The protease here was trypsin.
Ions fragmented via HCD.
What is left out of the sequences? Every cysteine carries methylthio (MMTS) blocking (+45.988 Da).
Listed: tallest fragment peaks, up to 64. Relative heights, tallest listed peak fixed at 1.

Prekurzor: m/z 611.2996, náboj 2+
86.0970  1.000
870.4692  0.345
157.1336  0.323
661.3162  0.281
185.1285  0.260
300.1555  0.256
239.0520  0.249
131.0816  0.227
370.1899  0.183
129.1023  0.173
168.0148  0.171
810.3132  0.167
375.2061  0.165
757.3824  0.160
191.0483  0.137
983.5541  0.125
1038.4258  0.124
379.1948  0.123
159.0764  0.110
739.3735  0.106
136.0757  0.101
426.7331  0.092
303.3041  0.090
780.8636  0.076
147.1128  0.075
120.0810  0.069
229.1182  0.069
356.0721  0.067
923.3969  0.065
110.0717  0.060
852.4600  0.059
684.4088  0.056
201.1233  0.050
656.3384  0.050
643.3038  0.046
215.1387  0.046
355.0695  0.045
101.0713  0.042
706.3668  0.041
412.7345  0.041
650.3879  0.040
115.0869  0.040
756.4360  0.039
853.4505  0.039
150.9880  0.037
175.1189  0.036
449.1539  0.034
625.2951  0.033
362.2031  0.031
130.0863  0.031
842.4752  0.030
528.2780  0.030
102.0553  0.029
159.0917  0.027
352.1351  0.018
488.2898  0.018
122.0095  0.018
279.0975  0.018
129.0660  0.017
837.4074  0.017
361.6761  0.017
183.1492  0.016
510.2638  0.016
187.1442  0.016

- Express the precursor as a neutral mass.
  Evaluating 2 × (m/z − 1.00728) gives 1220.585 Da.

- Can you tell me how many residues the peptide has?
  11 residues.

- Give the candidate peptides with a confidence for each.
  KVDGQQTIIAC (prob. 0.99)

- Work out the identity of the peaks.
  86.0970 is immonium L/I, 870.4692 is b8, 157.1336 is internal IA-CO, 185.1285 is internal IA, 239.0520 is y2, 370.1899 is b7-H2O 2+, 168.0148 is y1, 757.3824 is b7, 983.5541 is b9, 379.1948 is b7 2+, 739.3735 is b7-H2O, 426.7331 is b8-H2O 2+, 852.4600 is b8-H2O, 656.3384 is b6, 215.1387 is internal TI, 101.0713 is immonium Q, 853.4505 is b8-NH3, 842.4752 is a8, 528.2780 is b5, 352.1351 is y3, 510.2638 is b5-H2O, 187.1442 is internal TI-CO

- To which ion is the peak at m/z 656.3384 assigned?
  m/z 656.3384 is labelled b6, which refers to the first 6 residues (KVDGQQ), charge 1+.

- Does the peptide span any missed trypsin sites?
  1, namely after K1.